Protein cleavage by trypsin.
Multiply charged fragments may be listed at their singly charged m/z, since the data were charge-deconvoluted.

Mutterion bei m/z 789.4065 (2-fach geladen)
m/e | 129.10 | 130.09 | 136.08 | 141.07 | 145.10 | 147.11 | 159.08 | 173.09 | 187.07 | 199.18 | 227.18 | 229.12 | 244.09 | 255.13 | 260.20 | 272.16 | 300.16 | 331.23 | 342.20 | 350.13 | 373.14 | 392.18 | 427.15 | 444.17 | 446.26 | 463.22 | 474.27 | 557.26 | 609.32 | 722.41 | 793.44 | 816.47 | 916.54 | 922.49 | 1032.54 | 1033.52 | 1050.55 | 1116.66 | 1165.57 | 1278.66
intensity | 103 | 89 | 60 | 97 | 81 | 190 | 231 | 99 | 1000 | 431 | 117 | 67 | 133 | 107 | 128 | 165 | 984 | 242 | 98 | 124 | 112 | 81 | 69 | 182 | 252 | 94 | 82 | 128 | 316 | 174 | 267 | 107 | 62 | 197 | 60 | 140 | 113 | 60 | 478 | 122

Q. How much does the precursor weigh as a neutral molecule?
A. (m/z − 1.00728) × 2 = 1576.798 Da.

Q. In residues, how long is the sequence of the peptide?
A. 14 residues in total.

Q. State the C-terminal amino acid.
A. Residue: lysine (K).

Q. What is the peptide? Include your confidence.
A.
  GELIDQEALYDALK 99%

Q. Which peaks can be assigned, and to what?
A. 187.07 -> b2, 300.16 -> b3, 1165.57 -> y10, 199.18 -> internal LI-CO, 609.32 -> y5, 793.44 -> y7, 446.26 -> y4, 331.23 -> y3, 159.08 -> a2, 922.49 -> y8, 147.11 -> y1, 444.17 -> internal DQEA, 722.41 -> y6, 272.16 -> a3, 1033.52 -> y9-NH3, 244.09 -> internal DQ, 260.20 -> y2, 350.13 -> internal YDA, 1278.66 -> y11, 227.18 -> internal LI, 1050.55 -> y9, 373.14 -> internal DQE, 129.10 -> y1-H2O, 342.20 -> internal LID, 463.22 -> internal ALYD, 130.09 -> y1-NH3, 392.18 -> internal LYD, 229.12 -> internal ID, 136.08 -> Y immonium, 1032.54 -> y9-H2O

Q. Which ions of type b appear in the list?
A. b2 and b3.

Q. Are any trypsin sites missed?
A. The peptide contains none.

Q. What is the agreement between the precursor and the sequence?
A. Using the theoretical m/z of 789.4065, one obtains an error of 0.0 ppm.